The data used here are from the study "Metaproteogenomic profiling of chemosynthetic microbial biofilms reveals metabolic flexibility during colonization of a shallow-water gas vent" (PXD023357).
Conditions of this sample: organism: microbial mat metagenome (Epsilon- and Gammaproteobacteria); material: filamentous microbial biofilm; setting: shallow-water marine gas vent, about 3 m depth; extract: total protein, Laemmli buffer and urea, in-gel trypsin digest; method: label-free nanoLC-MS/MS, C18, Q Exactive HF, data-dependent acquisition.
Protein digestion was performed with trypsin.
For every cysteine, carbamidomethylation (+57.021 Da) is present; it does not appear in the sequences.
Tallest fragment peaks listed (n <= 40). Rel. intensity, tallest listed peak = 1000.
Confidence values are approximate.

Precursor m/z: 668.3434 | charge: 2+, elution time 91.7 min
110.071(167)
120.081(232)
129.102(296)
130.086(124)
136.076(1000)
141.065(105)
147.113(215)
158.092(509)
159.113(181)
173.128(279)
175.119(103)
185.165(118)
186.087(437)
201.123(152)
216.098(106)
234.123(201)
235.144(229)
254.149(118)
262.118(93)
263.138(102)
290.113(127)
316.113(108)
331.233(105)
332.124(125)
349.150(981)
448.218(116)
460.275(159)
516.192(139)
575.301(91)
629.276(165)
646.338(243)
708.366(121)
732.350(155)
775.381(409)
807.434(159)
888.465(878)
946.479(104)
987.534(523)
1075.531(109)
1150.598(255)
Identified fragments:
m/z 147.11: y1
m/z 331.23: y3
m/z 460.28: y4
m/z 575.30: y5
m/z 646.34: y6
m/z 775.38: y7
m/z 888.47: y8
m/z 987.53: y9
m/z 1150.60: y10
m/z 186.09: b2
m/z 349.15: b3
m/z 448.22: b4
m/z 129.10: y1-H2O
m/z 130.09: y1-NH3
m/z 332.12: b3-NH3
m/z 158.09: a2
m/z 235.14: internal YV-CO
m/z 263.14: internal YV
m/z 316.11: internal EAD
m/z 136.08: imm. Y
Best hit: NAYVIEADEAIK, 99%
Modifications: none
Elemental formula: C59H94N14O21
Mass error: +0.3 ppm
Cleavages seen: 9 of 11
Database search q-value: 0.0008
Residues whose order the peaks leave open: N1-A2, A10-I11